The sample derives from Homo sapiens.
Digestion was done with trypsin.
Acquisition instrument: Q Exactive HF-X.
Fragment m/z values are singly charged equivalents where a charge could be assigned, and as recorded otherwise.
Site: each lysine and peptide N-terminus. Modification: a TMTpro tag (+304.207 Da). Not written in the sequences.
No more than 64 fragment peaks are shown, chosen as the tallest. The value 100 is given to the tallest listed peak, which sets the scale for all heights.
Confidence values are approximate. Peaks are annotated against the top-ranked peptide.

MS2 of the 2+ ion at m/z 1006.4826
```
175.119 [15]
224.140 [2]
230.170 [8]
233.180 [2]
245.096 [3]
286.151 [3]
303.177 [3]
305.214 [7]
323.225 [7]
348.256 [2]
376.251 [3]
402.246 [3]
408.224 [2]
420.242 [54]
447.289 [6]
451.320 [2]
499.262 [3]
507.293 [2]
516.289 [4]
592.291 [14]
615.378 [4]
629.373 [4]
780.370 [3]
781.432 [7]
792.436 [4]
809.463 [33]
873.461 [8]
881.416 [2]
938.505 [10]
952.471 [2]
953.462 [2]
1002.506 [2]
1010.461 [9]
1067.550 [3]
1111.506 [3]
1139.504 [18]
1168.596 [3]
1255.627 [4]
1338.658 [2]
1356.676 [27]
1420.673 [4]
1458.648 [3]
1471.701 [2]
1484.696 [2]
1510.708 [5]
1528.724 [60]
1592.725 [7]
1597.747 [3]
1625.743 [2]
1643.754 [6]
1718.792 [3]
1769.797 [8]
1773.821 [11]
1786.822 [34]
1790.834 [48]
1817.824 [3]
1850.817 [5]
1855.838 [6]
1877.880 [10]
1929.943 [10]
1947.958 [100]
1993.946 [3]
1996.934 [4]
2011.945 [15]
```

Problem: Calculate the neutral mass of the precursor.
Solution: Result 2010.951 Da; calc: (m/z − 1.00728) × 2.

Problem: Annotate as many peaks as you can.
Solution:
175.119 → y1
286.151 → y2-NH3
303.177 → y2
305.214 → intact tag
402.246 → y3
420.242 → b1
499.262 → y4-NH3
516.289 → y4
592.291 → b3
629.373 → y5
780.370 → b5
809.463 → y7-CH4SO
873.461 → y7
881.416 → b6
938.505 → y8-CH4SO
1002.506 → y8
1010.461 → b7
1067.550 → y9-CH4SO
1111.506 → a8
1139.504 → b8
1168.596 → y10-CH4SO
1255.627 → y11-CH4SO
1356.676 → y12-CH4SO
1420.673 → y12
1471.701 → y13-CH4SO
1528.724 → y14-CH4SO
1592.725 → y14
2011.945 → precursor

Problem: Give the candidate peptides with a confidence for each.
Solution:
1. N[Deamidated]GDTSTEEPM[Oxidation]LNVQR 0.85
2. N[Deamidated]GDTSTEEP[Oxidation]MLNVQR 0.15
Localization is not certain.